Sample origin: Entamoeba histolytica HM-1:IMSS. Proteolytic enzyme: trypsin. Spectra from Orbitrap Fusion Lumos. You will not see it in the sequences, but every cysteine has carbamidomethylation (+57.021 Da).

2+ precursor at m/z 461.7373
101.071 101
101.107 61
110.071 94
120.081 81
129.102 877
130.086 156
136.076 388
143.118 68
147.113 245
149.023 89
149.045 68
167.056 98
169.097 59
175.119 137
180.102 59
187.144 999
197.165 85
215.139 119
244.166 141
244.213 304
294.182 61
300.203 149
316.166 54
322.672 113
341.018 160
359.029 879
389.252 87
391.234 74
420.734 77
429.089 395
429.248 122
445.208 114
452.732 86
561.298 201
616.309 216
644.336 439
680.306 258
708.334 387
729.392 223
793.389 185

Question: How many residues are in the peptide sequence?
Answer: 8 residues in total.

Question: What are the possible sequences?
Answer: TIM[Oxidation]GDTLR
Conf.: 0.99
Could also be: -

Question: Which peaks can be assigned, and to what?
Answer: {"a2": 187.14, "y6-CH4SO": 644.34, "y6": 708.33, "y5": 561.30, "y1": 175.12, "b2": 215.14, "y3": 389.25, "prec-H2O 2+": 452.73}

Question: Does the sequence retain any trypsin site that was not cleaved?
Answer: No.

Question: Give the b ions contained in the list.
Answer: b2.